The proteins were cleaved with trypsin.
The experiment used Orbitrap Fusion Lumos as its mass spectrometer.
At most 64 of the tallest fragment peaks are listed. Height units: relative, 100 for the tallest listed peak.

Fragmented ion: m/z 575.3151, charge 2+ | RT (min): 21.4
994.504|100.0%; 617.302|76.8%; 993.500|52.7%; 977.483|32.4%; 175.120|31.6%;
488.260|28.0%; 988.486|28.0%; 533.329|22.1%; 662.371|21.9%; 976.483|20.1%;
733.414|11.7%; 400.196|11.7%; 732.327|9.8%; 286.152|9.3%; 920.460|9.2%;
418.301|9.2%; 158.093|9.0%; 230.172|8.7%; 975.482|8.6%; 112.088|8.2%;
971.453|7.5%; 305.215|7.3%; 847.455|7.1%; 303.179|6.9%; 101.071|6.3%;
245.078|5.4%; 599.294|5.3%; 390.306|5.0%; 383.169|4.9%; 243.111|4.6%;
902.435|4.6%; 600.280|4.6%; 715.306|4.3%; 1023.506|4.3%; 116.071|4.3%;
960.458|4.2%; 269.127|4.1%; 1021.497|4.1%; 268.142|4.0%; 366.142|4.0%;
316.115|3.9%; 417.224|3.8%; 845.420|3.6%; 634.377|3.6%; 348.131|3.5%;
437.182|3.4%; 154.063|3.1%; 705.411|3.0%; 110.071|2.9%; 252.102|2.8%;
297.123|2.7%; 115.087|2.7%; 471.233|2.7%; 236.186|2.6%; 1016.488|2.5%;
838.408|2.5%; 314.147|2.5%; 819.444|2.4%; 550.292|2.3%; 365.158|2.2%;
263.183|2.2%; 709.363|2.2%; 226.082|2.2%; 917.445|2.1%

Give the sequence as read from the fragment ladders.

The precursor m/z of 575.3151 at charge 2+ translates to a neutral mass of 1148.616 Da.

Series: y; read from: C-terminus; start: water plus a proton (19.018):
y1 175.120: +156.102 = R
y2 303.179: +128.059 = Q
y3 417.224: +114.045 = N
y4 488.260: +71.036 = A
y5 617.302: +129.042 = E
y6 732.327: +115.025 = D
From the last y ion to the intact peptide (MH+): 417.30 = L/I with the terminal +304.21

Stepping through the b ions from the N-terminus, beginning from a proton (1.007):
b1 418.301: +417.294 = L/I with the terminal +304.21
b2 533.329: +115.028 = D
b3 662.371: +129.042 = E
b4 733.414: +71.043 = A
b5 847.455: +114.041 = N
Mass difference, last b ion to MH+ minus H2O: 284.16 = a gap that fits Q + R (order open)

The spectrum matches [TMTpro]-IDEANQR, whose calculated mass is 1148.611 Da. The steps do not tell L from I, so the letters chosen there are not shown by the ladders.

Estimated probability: 0.99
What each peak is: y5 (617.302), y1 (175.120), y4 (488.260), b2 (533.329), b3 (662.371), b4 (733.414), y3-NH3 (400.196), y6 (732.327), y2-NH3 (286.152), b1 (418.301), y1-NH3 (158.093), imm(R-NH3) (112.088), tag ion (305.215), b5 (847.455), y2 (303.179), imm(Q) (101.071), DE internal (245.078), y5-H2O (599.294), a1 (390.306), NQ internal (243.111), y5-NH3 (600.280), y6-NH3 (715.306), DEA internal (316.115), y3 (417.224), a3 (634.377), a4 (705.411), y4-NH3 (471.233), ANQ internal (314.147)